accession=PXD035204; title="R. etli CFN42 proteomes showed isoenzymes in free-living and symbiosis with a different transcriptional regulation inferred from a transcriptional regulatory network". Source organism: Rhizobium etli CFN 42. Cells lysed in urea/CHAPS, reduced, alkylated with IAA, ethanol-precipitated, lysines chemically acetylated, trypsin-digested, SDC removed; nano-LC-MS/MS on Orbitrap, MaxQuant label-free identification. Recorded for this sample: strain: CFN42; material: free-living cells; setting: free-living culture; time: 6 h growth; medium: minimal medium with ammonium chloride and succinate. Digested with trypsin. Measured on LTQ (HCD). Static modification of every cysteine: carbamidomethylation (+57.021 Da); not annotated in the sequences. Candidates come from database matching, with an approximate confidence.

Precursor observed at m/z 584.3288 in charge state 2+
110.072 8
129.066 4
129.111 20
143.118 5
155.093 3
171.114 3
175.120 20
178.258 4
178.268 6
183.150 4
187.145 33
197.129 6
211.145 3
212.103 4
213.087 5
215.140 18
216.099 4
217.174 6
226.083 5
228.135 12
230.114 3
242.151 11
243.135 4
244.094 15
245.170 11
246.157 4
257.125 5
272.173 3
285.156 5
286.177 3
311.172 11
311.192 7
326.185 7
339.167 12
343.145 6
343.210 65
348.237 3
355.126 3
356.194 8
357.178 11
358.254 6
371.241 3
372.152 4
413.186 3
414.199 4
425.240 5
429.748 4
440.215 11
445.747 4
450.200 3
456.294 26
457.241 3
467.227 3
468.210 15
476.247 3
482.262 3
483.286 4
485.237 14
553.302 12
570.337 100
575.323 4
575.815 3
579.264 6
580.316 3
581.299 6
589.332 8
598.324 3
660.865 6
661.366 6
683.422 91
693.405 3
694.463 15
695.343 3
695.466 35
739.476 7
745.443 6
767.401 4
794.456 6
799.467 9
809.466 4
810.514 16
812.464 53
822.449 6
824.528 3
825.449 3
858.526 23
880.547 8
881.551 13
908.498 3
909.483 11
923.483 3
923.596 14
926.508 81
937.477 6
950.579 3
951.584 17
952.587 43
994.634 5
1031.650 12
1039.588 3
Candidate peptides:
* AGLNEINLPAR | 0.99
Modified residues: none; Molecular formula: C50H86N16O16; Precursor mass error: +1.9 ppm; Bonds covered: 9 of 10; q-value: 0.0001; Protein: Aspartate ammonia-lyase (ansB, Q2K0Z1); Taxon: Rhizobium etli; Observed mass: 1166.643 Da
Peak annotations: 129.066 (b2); 143.118 (internal GL-CO); 171.114 (internal GL); 175.120 (y1); 183.150 (internal LP-CO); 211.145 (internal LP); 216.099 (internal NE-CO); 226.083 (internal NE-H2O); 228.135 (internal LN); 242.151 (b3); 243.135 (internal EI); 244.094 (internal NE); 246.157 (y2); 285.156 (internal GLN); 326.185 (y3-NH3); 339.167 (b4-NH3); 343.210 (y3); 356.194 (b4); 357.178 (internal LNE); 414.199 (internal GLNE); 456.294 (y4); 457.241 (a5); 467.227 (b5-H2O); 468.210 (b5-NH3); 485.237 (b5); 570.337 (y5); 575.323 (parent-H2O^2); 575.815 (parent-NH3^2); 580.316 (b6-H2O); 581.299 (b6-NH3); 598.324 (b6); 683.422 (y6); 695.343 (b7-NH3); 794.456 (y7-H2O); 812.464 (y7); 825.449 (b8); 908.498 (y8-H2O); 909.483 (y8-NH3); 926.508 (y8); 1039.588 (y9)
Probable co-eluting peptide: TIAGQPIIVPR (2+), giving 215.140 (b2); 272.173 (y2); 286.177 (b3); 371.241 (y3); 694.463 (y6); 950.579 (y9)